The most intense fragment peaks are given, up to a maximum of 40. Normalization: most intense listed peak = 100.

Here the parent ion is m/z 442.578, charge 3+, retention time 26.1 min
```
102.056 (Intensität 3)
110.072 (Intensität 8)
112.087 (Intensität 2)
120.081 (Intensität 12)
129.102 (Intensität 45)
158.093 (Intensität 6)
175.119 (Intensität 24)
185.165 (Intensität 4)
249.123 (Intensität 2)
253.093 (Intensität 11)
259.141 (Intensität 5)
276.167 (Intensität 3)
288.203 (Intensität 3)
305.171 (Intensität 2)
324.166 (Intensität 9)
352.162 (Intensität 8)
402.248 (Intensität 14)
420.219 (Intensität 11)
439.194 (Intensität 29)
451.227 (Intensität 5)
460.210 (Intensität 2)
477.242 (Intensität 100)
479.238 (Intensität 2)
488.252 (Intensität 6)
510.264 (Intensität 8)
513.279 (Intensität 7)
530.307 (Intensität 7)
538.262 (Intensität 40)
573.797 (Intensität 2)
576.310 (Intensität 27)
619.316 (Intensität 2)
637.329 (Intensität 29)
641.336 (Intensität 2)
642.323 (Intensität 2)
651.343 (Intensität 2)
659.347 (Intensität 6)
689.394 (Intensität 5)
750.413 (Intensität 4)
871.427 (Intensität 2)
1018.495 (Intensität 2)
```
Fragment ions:
175.119	y1
276.167	y2
420.219	y4
477.242	y5
576.310	y6
689.394	y7
324.166	b3
439.194	b4
538.262	b5
637.329	b6
750.413	b7
158.093	y1-NH3
259.141	y2-NH3
619.316	b6-H2O
510.264	a5
253.093	int(HD)
352.162	int(VHD)
451.227	int(VHDV)
110.072	H immonium
112.087	R-NH3 immonium
Suggested sequence: SVHDVVLVGGSTR, 99%
Theoretical neutral mass: 1324.7099 Da | Share of listed intensity explained: 72% | Cleavages seen: 9 of 12 | Measured neutral mass: 1324.712 Da | Order not fixed by the main ion series: S1-H3, G10-S11

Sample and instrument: Organism: Leishmania mexicana MHOM/GT/2001/U1103. Experimental condition: run type: fraction series; time: promastigote stage; material: deflagellated cell bodies; extract: detergent-soluble (1% octylglucoside supernatant); fraction: gel slice 3. Protein digestion was performed with trypsin. Source instrument: Q Exactive.